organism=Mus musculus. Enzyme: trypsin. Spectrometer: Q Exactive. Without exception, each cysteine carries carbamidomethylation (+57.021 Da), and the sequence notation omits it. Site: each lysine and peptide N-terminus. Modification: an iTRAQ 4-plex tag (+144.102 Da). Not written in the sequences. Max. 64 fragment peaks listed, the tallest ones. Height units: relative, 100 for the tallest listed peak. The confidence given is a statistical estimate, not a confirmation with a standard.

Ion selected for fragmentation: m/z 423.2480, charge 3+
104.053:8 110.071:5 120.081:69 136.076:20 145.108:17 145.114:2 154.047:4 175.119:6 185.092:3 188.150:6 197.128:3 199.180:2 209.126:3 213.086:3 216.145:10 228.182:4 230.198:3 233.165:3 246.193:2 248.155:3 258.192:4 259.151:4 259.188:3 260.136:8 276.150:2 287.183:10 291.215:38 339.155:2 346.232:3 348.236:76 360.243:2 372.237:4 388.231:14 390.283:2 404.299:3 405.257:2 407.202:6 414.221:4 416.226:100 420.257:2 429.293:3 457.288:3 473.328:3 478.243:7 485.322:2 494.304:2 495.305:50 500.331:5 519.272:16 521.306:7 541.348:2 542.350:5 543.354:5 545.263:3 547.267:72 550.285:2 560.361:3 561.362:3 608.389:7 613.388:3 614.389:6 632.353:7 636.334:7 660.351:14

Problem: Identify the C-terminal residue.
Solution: Lysine (K)

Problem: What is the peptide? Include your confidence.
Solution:
1) AAEMLLFGK (firm, 99%)

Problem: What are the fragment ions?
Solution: y1 (291.215), y2 (348.236), y3 (495.305), y3^2+ (248.155), y4 (608.389), b1 (216.145), b2 (287.183), b3 (416.226), b4 (547.267), b5 (660.351), a1 (188.150), a2 (259.188), a3 (388.231), a4 (519.272), a5 (632.353), imm(M) (104.053), imm(F) (120.081), whole tag (145.108)

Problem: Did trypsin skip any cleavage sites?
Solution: Zero.

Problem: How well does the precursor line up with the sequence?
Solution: The deviation from the calculated m/z of 423.2489 is -2.2 ppm.

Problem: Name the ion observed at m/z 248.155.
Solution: The ion y3^2+ accounts for m/z 248.155: the last 3 residues (FGK), charge 2+.